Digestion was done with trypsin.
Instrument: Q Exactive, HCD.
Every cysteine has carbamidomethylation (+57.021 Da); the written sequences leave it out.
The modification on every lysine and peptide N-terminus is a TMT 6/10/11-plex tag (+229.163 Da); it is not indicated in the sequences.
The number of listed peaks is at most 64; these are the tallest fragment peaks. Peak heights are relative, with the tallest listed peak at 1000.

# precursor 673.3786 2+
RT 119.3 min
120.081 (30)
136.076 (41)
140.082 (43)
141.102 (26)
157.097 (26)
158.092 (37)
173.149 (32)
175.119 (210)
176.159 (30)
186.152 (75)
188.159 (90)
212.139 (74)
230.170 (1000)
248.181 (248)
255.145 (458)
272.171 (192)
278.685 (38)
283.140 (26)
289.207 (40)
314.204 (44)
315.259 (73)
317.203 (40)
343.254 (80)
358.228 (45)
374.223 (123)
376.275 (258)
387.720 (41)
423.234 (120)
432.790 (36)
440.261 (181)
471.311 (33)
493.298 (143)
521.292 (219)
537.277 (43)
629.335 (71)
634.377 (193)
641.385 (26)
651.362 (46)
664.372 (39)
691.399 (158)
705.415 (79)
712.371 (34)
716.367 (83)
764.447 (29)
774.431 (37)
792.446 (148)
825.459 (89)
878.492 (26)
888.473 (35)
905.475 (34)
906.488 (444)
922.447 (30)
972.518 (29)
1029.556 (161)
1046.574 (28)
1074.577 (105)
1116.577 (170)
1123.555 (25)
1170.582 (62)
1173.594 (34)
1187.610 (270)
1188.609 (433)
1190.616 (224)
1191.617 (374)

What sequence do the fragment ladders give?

Since the precursor at m/z 673.3786 has charge 2+, its neutral mass is 1344.743 Da.

The y series is read from the C-terminus and starts from water plus a proton (19.018):
y1 175.119: +156.101 = R
y2 272.171: +97.052 = P
y4 440.261: +168.090 = a gap that could be A + P
y? 712.371: +272.110 = a gap of unknown composition
y? 825.459: +113.088 = L/I
y? 972.518: +147.059 = F
y? 1029.556: +57.038 = G
Delta (MH+ - last y): 316.19 = S with the terminal +229.16

b-ion series, N-terminus onward, starting at 1.007 (a proton):
b1 317.203: +316.196 = S with the terminal +229.16
b2 374.223: +57.020 = G
b3 521.292: +147.069 = F
b4 634.377: +113.085 = L/I
b5 691.399: +57.022 = G
b6 792.446: +101.047 = T
b7 906.488: +114.042 = N
b9 1074.577: +168.089 = a gap that could be A + P
Gap between the last b ion and the whole peptide (MH+, less water): 253.16 = a gap that could be P + R

Result: SGFLGTN<168.089>PR, incomplete where a mass is shown. Leu and Ile weigh the same, so both are written L.

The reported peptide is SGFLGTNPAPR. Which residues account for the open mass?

168.089 = PA (calculated 168.090)
The whole peptide comes to 1344.735 Da, against 1344.743 measured.

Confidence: probable, 90%
Ions assigned: {"intact tag": 230.17, "y2-NH3": 255.15, "b7": 906.49, "b3": 521.29, "y1": 175.12, "b4": 634.38, "y2": 272.17, "y4": 440.26, "y10": 1029.56, "b5": 691.40, "b6": 792.45, "a3": 493.30, "b2": 374.22, "y4-NH3": 423.23, "b9": 1074.58, "y8": 825.46, "y5-NH3": 537.28, "b1": 317.20, "a1": 289.21, "parent-H2O++": 664.37, "b6-H2O": 774.43, "y1-NH3": 158.09, "b7-H2O": 888.47, "y7": 712.37, "imm. F": 120.08, "y9": 972.52, "a6": 764.45, "NPA internal": 283.14, "a7": 878.49}